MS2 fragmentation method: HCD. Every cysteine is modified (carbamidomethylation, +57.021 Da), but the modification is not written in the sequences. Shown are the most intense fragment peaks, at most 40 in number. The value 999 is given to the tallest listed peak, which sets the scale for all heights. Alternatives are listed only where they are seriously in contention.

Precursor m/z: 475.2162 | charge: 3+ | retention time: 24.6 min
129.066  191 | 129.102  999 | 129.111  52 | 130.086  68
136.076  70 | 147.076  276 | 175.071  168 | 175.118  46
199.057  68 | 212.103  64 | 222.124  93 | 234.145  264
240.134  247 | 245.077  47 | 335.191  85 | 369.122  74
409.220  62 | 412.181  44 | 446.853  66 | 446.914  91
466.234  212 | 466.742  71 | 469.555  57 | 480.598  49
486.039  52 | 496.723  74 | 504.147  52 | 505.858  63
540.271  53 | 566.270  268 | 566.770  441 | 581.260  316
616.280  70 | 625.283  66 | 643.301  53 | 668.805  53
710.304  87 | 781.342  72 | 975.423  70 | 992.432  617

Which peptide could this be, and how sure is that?
SSEKPNAEDMTSK
Confidence: near certain
Close rivals: nothing close

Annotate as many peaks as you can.
129.10 -> y1-18 | 130.09 -> y1-17 | 147.08 -> a2 | 175.07 -> b2 | 212.10 -> int. PN | 234.15 -> y2 | 245.08 -> int. ED | 335.19 -> y3 | 412.18 -> int. PNAE | 466.23 -> y4 | 496.72 -> y9(2+) | 581.26 -> y5 | 616.28 -> y11-18(2+) | 625.28 -> y11(2+) | 643.30 -> b6 | 668.81 -> y12(2+) | 710.30 -> y6 | 781.34 -> y7 | 975.42 -> y9-17 | 992.43 -> y9

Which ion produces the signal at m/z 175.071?
m/z 175.071 is due to b2, that is, the first 2 residues (SS), charge 1+.

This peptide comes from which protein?
Protein arginine N-methyltransferase 1 (PRMT1, Q99873), residues 38 to 50.

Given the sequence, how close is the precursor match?
A theoretical m/z of 475.2172 puts the error at -2.0 ppm.

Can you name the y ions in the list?
y2, y3, y4, y5, y6, y7, y9, y11 and y12.